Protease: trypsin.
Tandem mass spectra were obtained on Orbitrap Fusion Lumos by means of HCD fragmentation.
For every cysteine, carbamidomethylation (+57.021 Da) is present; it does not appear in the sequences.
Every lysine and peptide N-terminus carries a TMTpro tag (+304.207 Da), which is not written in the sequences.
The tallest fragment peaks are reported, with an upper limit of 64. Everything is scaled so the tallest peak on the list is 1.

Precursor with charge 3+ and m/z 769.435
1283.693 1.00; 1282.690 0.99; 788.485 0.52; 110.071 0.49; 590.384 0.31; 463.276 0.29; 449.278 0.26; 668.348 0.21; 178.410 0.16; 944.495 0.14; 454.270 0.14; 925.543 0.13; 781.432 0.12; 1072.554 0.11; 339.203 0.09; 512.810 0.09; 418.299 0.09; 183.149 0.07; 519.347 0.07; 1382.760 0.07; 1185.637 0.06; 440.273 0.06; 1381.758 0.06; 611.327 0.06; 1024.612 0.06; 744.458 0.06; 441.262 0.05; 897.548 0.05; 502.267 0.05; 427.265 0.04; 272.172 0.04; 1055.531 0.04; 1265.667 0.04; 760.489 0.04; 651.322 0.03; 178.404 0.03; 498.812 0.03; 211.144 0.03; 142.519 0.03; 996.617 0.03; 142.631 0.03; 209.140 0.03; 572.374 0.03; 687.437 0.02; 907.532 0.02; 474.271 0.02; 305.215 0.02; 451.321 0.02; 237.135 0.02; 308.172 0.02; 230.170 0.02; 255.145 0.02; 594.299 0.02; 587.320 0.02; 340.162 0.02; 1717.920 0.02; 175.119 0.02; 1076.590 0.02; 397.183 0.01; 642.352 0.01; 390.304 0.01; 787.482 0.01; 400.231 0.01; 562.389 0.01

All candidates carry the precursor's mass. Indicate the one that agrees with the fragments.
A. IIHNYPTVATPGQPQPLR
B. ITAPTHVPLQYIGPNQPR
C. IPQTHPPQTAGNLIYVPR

Candidate B, ITAPTHVPLQYIGPNQPR. Matching the b and y ions to the spectrum gives 2 for A, 20 for B and 5 for C.

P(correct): 99%
Identified fragments: 175.119 is y1, 272.172 is y2, 400.231 is y3, 611.327 is y5, 668.348 is y6, 781.432 is y7, 944.495 is y8, 1072.554 is y9, 1185.637 is y10, 1282.690 is y11, 1381.758 is y12, 418.299 is b1, 519.347 is b2, 590.384 is b3, 687.437 is b4, 788.485 is b5, 925.543 is b6, 463.276 is b6^2+, 1024.612 is b7, 512.810 is b7^2+, 255.145 is y2-17, 594.299 is y5-17, 651.322 is y6-17, 1055.531 is y9-17, 1265.667 is y11-17, 572.374 is b3-18, 907.532 is b6-18, 454.270 is b6-18^2+, 390.304 is a1, 562.389 is a3, 760.489 is a5, 897.548 is a6, 996.617 is a7, 183.149 is PL-28 internal, 209.140 is HV-28 internal, 211.144 is PL internal, 237.135 is HV internal, 339.203 is PLQ internal, 340.162 is PNQ internal, 397.183 is GPNQ internal, 502.267 is PLQY internal, 110.071 is H immonium, 305.215 is whole tag, 1283.693 is y11 iso1, 1382.760 is y12 iso1